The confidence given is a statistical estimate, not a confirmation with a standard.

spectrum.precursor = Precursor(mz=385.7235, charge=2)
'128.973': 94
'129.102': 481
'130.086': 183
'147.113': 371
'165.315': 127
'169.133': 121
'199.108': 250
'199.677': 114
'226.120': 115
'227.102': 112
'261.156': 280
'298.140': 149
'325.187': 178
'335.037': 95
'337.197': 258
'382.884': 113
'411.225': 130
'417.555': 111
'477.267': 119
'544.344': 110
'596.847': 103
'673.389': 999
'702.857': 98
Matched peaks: 147.113 y1 +K; 261.156 y2 +N; 544.344 y5 +AIV; 673.389 y6 +E; 337.197 y6 2+; 227.102 b2 +PE; 298.140 b3 +A; 411.225 b4 +I; 129.102 y1-H2O; 130.086 y1-NH3; 199.108 a2
Leading candidate: PEAIVNK
ID confidence: 99%
Elemental formula: C34H59N9O11
Cleavages seen: 6 of 6
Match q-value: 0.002
Neutral mass: 769.432 Da
Termini: one end was not made by the enzyme
Order not shown by the fragments: none

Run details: Derived from Trichoplusia ni. Experimental condition: strain: High Five cells; material: purified recombinant human UBR4/KCMF1/CALM1 complex with copurified insect proteins; extract: HisTrap affinity and size-exclusion purification. The proteins were cleaved with trypsin. Instrument: Orbitrap Exploris 480, HCD.